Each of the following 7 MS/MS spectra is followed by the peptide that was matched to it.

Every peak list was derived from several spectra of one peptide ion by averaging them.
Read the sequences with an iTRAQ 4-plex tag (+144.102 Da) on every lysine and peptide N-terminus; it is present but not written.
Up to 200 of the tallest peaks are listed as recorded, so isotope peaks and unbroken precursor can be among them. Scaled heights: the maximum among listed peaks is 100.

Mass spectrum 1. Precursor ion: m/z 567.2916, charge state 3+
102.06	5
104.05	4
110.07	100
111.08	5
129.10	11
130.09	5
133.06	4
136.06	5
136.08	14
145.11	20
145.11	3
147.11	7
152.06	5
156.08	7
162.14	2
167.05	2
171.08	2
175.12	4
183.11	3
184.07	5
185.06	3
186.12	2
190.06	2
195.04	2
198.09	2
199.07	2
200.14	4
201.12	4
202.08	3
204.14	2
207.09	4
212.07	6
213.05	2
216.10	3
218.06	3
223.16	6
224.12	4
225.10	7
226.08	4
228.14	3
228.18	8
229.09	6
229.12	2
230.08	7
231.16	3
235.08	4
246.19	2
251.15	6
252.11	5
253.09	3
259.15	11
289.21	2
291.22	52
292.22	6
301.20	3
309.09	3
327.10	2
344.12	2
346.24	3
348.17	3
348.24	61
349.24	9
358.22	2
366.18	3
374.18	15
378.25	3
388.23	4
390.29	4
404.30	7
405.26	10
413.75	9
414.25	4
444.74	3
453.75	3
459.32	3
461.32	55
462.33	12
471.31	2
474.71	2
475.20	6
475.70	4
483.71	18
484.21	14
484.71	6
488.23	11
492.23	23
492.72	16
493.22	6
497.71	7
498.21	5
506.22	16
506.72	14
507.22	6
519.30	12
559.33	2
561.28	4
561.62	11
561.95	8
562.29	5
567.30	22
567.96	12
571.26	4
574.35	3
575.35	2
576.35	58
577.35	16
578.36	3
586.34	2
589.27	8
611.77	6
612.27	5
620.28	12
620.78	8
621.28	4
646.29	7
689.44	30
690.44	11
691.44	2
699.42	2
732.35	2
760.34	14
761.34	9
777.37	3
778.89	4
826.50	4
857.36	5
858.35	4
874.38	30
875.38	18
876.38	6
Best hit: NDNTGNNHLDIGK, probability 99%
What each peak is: 110.07 -> imm H, 348.24 -> y2+, 576.35 -> y4+, 461.32 -> y3+, 291.22 -> y1+, 689.44 -> y5+, 874.38 -> b7+, 567.30 -> p+++, 145.11 -> tag ion, 875.38 -> b7+ 13C, 577.35 -> y4+ 13C, 506.22 -> b8++, 374.18 -> b2+, 760.34 -> b6+, 506.72 -> b8++ 13C, 620.28 -> b10++, 462.33 -> y3+ 13C, 690.44 -> y5+ 13C, 259.15 -> b1+, 561.62 -> p-NH3+++, 488.23 -> b3+, 349.24 -> y2+ 13C, 413.75 -> y6++, 761.34 -> b6+ 13C, 561.95 -> p-NH3+++ 13C, 620.78 -> b10++ 13C, 589.27 -> b4+, 497.71 -> b8-NH3++, 230.08 -> internal-DN, 646.29 -> b5+, 507.22 -> b8++ 13C2, 611.77 -> b10-NH3++, 876.38 -> b7+ 13C2, 229.09 -> internal-NN, 251.15 -> internal-HL, 223.16 -> internal-HL-CO, 292.22 -> y1+ 13C, 111.08 -> imm H 13C, 562.29 -> p-NH3+++ 13C2, 498.21 -> b8-NH3++ 13C, 857.36 -> b7-NH3+, 612.27 -> b10-NH3++ 13C, 252.11 -> internal-NH, 224.12 -> internal-NH-CO, 201.12 -> internal-LD-CO, 571.26 -> b4-H2O+, 414.25 -> y6++ 13C, 858.35 -> b7-NH3+ 13C, 621.28 -> b10++ 13C2, 561.28 -> a4+, 826.50 -> y6+, 366.18 -> internal-HLD, 578.36 -> y4+ 13C2, 202.08 -> internal-DN-CO, 216.10 -> internal-NT, 732.35 -> a6+, 691.44 -> y5+ 13C2, 229.12 -> internal-LD, 559.33 -> y4-NH3+, 198.09 -> internal-NT-H2O

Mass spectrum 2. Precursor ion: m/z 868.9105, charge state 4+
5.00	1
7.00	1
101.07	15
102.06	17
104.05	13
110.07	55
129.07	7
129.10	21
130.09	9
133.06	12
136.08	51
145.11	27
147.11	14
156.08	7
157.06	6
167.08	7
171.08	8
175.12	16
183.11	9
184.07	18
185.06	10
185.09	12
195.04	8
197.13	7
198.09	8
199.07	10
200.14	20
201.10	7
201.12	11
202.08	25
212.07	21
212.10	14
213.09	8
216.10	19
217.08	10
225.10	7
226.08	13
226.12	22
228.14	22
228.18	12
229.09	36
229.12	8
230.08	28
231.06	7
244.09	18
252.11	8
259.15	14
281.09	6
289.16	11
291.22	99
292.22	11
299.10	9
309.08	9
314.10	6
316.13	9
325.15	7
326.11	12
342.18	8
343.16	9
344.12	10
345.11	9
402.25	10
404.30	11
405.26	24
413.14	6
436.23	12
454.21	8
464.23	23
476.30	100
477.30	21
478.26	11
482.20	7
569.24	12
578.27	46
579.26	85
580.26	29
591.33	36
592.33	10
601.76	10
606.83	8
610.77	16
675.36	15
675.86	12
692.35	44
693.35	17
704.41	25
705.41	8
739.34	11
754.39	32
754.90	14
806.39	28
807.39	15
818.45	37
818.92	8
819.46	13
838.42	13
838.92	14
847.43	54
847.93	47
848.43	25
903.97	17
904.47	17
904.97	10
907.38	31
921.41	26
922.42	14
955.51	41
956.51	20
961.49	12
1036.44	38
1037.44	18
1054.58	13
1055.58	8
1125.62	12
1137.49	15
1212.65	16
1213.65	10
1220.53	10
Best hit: NGFDLNDDTTNSNNLGEGTHSAVHNLDGQK, probability 99%
What each peak is: 476.30 -> y3+, 291.22 -> y1+, 110.07 -> imm H, 847.43 -> y15++, 847.93 -> y15++ 13C, 578.27 -> b4+, 955.51 -> y7+, 818.45 -> y6+, 591.33 -> y4+, 754.39 -> y13++, 145.11 -> tag ion, 848.43 -> y15++ 13C2, 704.41 -> y5+, 477.30 -> y3+ 13C, 956.51 -> y7+ 13C, 244.09 -> internal-GEG, 102.06 -> imm E, 903.97 -> y16++, 904.47 -> y16++ 13C, 1212.65 -> y10+, 101.07 -> imm Q, 675.36 -> y11++, 259.15 -> b1+, 754.90 -> y13++ 13C, 838.92 -> y15-H2O++ 13C, 819.46 -> y6+ 13C, 1054.58 -> y8+, 226.08 -> internal-GEG-H2O, 838.42 -> y15-H2O++, 1125.62 -> y9+, 675.86 -> y11++ 13C, 292.22 -> y1+ 13C, 478.26 -> y7++, 1220.53 -> b10-NH3+, 592.33 -> y4+ 13C, 1213.65 -> y10+ 13C, 402.25 -> y2-NH3+, 904.97 -> y16++ 13C2, 343.16 -> internal-DLN, 345.11 -> internal-NDD, 316.13 -> internal-NSN, 705.41 -> y5+ 13C, 606.83 -> y10++, 818.92 -> y14++, 342.18 -> internal-NNL, 1055.58 -> y8+ 13C

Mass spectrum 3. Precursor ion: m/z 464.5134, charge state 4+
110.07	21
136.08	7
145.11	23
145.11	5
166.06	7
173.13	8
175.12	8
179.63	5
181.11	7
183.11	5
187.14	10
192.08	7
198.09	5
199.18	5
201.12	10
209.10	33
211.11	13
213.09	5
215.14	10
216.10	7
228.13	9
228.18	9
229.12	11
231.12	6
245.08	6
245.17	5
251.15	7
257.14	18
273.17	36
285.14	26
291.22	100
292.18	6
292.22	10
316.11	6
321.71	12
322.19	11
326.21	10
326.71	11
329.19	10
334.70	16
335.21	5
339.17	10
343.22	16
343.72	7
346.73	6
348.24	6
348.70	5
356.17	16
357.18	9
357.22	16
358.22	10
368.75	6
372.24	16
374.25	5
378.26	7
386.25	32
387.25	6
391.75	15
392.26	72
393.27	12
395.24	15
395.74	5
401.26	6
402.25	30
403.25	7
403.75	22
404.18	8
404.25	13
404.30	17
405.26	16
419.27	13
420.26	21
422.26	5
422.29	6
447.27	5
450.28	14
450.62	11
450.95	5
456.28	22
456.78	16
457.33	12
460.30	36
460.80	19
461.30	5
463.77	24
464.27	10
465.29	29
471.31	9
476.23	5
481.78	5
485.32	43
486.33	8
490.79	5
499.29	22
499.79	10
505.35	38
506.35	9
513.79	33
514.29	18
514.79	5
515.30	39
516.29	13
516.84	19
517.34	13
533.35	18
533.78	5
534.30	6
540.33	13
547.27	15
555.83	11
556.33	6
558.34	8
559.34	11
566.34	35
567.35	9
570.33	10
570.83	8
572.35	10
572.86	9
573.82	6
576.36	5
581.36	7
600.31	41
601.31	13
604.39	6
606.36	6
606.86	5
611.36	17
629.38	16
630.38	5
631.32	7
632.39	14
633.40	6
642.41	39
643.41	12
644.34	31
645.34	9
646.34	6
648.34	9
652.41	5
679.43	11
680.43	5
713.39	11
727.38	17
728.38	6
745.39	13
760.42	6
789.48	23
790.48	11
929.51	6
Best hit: QIEETLAHFHLTK, probability 99%
What each peak is: 291.22 -> y1+, 392.26 -> y2+, 515.30 -> b3+, 642.41 -> y4+, 505.35 -> y3+, 273.17 -> b1+, 386.25 -> b2+, 644.34 -> b4+, 145.11 -> tag ion, 789.48 -> y5+, 499.29 -> y7++, 110.07 -> imm H, 727.38 -> b5-H2O+, 356.17 -> internal-AHF, 395.24 -> y5++, 745.39 -> b5+, 516.29 -> b3+ 13C, 393.27 -> y2+ 13C, 643.41 -> y4+ 13C, 555.83 -> y8++, 790.48 -> y5+ 13C, 322.19 -> internal-LAH, 292.22 -> y1+ 13C, 499.79 -> y7++ 13C, 506.35 -> y3+ 13C, 645.34 -> b4+ 13C, 556.33 -> y8++ 13C, 646.34 -> b4+ 13C2, 929.51 -> b7+, 728.38 -> b5-H2O+ 13C, 387.25 -> b2+ 13C, 606.36 -> y9++, 395.74 -> y5++ 13C, 245.17 -> a1+, 374.25 -> y2-H2O+, 606.86 -> y9++ 13C, 533.78 -> b8++

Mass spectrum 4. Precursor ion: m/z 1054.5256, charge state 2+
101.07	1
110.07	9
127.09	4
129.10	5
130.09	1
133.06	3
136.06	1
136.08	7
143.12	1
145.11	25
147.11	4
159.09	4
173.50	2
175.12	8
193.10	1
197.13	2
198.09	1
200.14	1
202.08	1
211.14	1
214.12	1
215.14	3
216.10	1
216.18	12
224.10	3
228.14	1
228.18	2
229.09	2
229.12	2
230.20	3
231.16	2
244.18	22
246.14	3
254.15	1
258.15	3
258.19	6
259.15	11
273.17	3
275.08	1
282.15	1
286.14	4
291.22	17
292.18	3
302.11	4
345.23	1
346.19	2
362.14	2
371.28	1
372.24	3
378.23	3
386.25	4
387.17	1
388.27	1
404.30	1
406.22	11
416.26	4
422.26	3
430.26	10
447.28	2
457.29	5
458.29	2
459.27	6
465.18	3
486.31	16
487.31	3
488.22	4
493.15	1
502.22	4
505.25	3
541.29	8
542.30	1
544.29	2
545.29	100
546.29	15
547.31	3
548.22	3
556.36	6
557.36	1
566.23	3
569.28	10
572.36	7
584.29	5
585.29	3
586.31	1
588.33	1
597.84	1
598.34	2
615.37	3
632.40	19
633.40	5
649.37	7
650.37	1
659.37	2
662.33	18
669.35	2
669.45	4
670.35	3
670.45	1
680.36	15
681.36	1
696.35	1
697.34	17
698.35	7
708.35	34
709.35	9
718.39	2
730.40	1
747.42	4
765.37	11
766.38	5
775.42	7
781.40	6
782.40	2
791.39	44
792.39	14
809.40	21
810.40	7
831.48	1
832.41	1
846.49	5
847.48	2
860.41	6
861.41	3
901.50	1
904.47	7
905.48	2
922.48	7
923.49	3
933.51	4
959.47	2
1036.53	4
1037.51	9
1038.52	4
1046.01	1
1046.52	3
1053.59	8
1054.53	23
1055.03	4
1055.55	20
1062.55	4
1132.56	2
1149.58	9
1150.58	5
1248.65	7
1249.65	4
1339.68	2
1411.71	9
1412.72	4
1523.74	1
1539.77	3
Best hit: NFYQYVSEWDANKR, probability 99%
What each peak is: 145.11 -> tag ion, 1054.53 -> p++, 632.40 -> y4+, 697.34 -> b4+, 259.15 -> b1+, 406.22 -> b2+, 569.28 -> b3+, 1411.71 -> y10+, 1149.58 -> y8+, 175.12 -> y1+, 541.29 -> a3+, 136.08 -> imm Y, 1248.65 -> y9+, 698.35 -> b4+ 13C, 860.41 -> b5+, 633.40 -> y4+ 13C, 1150.58 -> y8+ 13C, 747.42 -> y5+, 933.51 -> y6+, 159.09 -> imm W, 1412.72 -> y10+ 13C, 1062.55 -> y7+, 1055.03 -> p++ 13C, 1249.65 -> y9+ 13C, 1539.77 -> y11+, 378.23 -> a2+, 861.41 -> b5+ 13C, 1046.52 -> b7+, 615.37 -> y4-NH3+, 458.29 -> internal-ANK, 669.35 -> a4+, 231.16 -> a1+, 959.47 -> b6+, 542.30 -> a3+ 13C, 832.41 -> a5+, 730.40 -> y5-NH3+, 101.07 -> imm Q, 1046.01 -> p-NH3++

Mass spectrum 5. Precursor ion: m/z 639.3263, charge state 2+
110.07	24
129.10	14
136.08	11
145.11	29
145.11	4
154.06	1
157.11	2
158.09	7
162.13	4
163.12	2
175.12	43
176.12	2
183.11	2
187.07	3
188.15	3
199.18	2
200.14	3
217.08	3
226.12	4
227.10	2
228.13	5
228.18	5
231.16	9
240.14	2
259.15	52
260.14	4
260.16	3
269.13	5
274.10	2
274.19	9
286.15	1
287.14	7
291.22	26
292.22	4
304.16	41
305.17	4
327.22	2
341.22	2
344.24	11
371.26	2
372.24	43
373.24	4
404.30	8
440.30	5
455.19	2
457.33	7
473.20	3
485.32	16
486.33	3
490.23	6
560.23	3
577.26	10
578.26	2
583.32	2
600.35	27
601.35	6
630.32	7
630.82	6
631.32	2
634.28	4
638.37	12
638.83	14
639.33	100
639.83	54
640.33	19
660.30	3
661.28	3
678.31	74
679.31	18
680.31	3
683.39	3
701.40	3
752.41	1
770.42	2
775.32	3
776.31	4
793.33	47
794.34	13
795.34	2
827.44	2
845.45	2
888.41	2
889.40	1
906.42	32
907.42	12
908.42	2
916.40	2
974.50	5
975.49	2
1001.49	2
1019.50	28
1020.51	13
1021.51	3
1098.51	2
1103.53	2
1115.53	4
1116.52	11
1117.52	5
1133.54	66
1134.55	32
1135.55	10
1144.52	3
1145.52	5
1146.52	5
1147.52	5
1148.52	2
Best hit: NLIDTSGEER, probability 99%
What each peak is: 639.33 -> p++, 678.31 -> y6+, 639.83 -> p++ 13C, 259.15 -> b1+, 793.33 -> y7+, 372.24 -> b2+, 175.12 -> y1+, 304.16 -> y2+, 906.42 -> y8+, 145.11 -> tag ion, 1019.50 -> y9+, 600.35 -> b4+, 640.33 -> p++ 13C2, 679.31 -> y6+ 13C, 485.32 -> b3+, 794.34 -> y7+ 13C, 1020.51 -> y9+ 13C, 907.42 -> y8+ 13C, 344.24 -> a2+, 577.26 -> y5+, 231.16 -> a1+, 158.09 -> y1-NH3+, 287.14 -> y2-NH3+, 457.33 -> a3+, 630.32 -> p-H2O++, 630.82 -> p-H2O++ 13C, 490.23 -> y4+, 601.35 -> b4+ 13C, 974.50 -> b8+, 373.24 -> b2+ 13C, 305.17 -> y2+ 13C, 776.31 -> y7-NH3+, 660.30 -> y6-H2O+, 187.07 -> internal-GE, 473.20 -> y4-NH3+, 260.16 -> b1+ 13C, 775.32 -> y7-H2O+, 1021.51 -> y9+ 13C2, 701.40 -> b5+, 661.28 -> y6-NH3+, 680.31 -> y6+ 13C2, 486.33 -> b3+ 13C, 560.23 -> y5-NH3+, 683.39 -> b5-H2O+, 217.08 -> internal-DT, 908.42 -> y8+ 13C2, 845.45 -> b7+, 176.12 -> y1+ 13C, 1103.53 -> b9+, 827.44 -> b7-H2O+, 274.10 -> internal-SGE, 631.32 -> p-H2O++ 13C2, 975.49 -> b8+ 13C, 795.34 -> y7+ 13C2, 578.26 -> y5+ 13C, 770.42 -> b6-H2O+, 888.41 -> y8-H2O+, 157.11 -> y1-H2O+, 1001.49 -> y9-H2O+, 583.32 -> b4-NH3+, 286.15 -> y2-H2O+, 889.40 -> y8-NH3+

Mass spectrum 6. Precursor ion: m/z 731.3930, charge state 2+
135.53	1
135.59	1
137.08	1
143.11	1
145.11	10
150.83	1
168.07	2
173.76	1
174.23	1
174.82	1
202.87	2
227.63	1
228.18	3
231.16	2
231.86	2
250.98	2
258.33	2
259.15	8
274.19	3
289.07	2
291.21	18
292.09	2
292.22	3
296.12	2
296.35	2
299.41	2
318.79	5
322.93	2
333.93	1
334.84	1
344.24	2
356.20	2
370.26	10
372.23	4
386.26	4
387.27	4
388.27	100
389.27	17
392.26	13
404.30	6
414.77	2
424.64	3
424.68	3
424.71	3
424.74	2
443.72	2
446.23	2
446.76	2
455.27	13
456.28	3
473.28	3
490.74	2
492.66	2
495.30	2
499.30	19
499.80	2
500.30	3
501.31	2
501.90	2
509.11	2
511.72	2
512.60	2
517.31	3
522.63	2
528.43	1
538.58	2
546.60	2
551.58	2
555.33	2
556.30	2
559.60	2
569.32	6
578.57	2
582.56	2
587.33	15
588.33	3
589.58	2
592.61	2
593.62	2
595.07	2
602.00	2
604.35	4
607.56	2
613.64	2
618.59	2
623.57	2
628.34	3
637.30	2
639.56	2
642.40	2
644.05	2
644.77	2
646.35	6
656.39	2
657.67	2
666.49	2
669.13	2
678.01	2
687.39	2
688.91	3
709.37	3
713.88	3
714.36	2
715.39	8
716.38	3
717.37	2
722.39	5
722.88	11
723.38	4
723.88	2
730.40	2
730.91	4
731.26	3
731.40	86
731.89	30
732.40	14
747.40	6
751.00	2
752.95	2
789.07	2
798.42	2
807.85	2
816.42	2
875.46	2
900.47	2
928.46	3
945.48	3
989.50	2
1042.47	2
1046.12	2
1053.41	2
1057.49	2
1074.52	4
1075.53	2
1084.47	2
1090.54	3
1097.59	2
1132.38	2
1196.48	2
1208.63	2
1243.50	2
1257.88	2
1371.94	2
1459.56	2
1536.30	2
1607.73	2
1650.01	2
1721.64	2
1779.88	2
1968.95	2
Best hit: NLTNQTEEPK, probability 99%
What each peak is: 388.27 -> y2+, 731.40 -> p++, 731.89 -> p++ 13C, 499.30 -> y3-H2O+, 291.21 -> y1+, 389.27 -> y2+ 13C, 587.33 -> b4+, 732.40 -> p++ 13C2, 455.27 -> b3-H2O+, 722.88 -> p-NH3++, 145.11 -> tag ion, 370.26 -> y2-H2O+, 259.15 -> b1+, 715.39 -> b5+, 747.40 -> y5+, 569.32 -> b4-H2O+, 646.35 -> y4+, 722.39 -> p-H2O++, 372.23 -> b2+, 723.38 -> p-NH3++ 13C, 1074.52 -> b8+, 945.48 -> b7+, 716.38 -> b5+ 13C, 292.22 -> y1+ 13C, 628.34 -> y4-H2O+, 517.31 -> y3+, 473.28 -> b3+, 274.19 -> y1-NH3+, 500.30 -> y3-H2O+ 13C, 456.28 -> b3-H2O+ 13C, 588.33 -> b4+ 13C, 1090.54 -> y8+, 798.42 -> b6-H2O+, 687.39 -> a5+, 1075.53 -> b8+ 13C, 989.50 -> y7+, 231.16 -> a1+, 1057.49 -> b8-NH3+, 723.88 -> p-NH3++ 13C2, 344.24 -> a2+, 875.46 -> y6+, 816.42 -> b6+

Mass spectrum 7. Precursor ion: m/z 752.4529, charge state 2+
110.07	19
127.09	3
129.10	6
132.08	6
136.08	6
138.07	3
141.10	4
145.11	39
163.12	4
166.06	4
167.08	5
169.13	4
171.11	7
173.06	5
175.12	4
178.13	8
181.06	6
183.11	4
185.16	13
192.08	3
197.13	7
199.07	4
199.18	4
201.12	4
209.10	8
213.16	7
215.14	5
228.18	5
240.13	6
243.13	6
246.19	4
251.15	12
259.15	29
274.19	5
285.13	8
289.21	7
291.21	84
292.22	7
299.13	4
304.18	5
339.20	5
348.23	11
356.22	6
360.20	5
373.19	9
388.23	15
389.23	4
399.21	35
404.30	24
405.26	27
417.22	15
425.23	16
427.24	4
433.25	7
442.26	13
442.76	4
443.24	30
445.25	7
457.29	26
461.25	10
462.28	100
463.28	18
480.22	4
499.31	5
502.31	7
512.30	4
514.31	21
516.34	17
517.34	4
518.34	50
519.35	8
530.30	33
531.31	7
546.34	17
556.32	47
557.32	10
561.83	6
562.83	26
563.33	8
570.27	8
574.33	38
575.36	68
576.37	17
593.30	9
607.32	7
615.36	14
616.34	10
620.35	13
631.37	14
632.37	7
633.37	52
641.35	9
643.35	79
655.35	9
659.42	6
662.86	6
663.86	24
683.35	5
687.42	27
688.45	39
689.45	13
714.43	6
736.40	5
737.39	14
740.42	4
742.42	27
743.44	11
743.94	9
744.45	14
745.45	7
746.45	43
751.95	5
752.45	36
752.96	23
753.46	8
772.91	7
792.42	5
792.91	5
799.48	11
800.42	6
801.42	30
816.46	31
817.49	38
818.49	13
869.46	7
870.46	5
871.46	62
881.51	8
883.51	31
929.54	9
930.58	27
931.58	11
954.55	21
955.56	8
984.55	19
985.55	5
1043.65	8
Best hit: NTTLIELLGNK, probability 99%
What each peak is: 462.28 -> y3+, 291.21 -> y1+, 575.36 -> y4+, 556.32 -> b4-H2O+, 145.11 -> tag ion, 688.45 -> y5+, 574.33 -> b4+, 817.49 -> y6+, 752.45 -> p++, 816.46 -> b6+, 443.24 -> b3-H2O+, 259.15 -> b1+, 930.58 -> y7+, 405.26 -> y2+, 687.42 -> b5+, 752.96 -> p++ 13C, 463.28 -> y3+ 13C, 546.34 -> a4+, 576.37 -> y4+ 13C, 388.23 -> y2-NH3+, 744.45 -> p-H2O++ 13C2, 818.49 -> y6+ 13C, 689.45 -> y5+ 13C, 931.58 -> y7+ 13C, 743.44 -> p-H2O++, 799.48 -> y6-H2O+, 557.32 -> b4-H2O+ 13C, 461.25 -> b3+, 929.54 -> b7+, 743.94 -> p-H2O++ 13C, 1043.65 -> y8+, 753.46 -> p++ 13C2, 292.22 -> y1+ 13C, 445.25 -> y3-NH3+, 433.25 -> a3+, 659.42 -> a5+, 356.22 -> internal-LIE, 274.19 -> y1-NH3+, 360.20 -> b2+, 389.23 -> y2-NH3+ 13C

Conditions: Species of origin: Plasmodium falciparum. The data were collected using HCD fragmentation.